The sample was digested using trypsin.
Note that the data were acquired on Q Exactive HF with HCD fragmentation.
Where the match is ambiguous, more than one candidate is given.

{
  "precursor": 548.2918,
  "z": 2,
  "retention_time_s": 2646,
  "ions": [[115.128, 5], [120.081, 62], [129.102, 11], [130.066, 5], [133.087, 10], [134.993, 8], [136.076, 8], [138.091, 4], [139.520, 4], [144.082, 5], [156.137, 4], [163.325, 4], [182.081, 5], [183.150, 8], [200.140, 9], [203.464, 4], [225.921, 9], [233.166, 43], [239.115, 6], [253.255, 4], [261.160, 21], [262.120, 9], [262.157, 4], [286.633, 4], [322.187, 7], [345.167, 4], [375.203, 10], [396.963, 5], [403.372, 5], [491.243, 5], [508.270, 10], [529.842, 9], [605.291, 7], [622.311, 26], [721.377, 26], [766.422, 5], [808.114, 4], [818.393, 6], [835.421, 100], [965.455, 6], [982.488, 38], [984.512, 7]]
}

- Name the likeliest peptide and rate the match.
  IFNVNWFR (99%)

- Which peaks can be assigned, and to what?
  120.081 imm(F) | 233.166 a2 | 261.160 b2 | 262.120 int. FN | 322.187 y2 | 375.203 b3 | 491.243 y3-NH3 | 508.270 y3 | 622.311 y4 | 721.377 y5 | 818.393 y6-NH3 | 835.421 y6 | 965.455 y7-NH3 | 982.488 y7

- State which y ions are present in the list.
  y2, y3, y4, y5, y6 and y7.

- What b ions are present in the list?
  b2 and b3.

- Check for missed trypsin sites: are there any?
  Zero missed sites.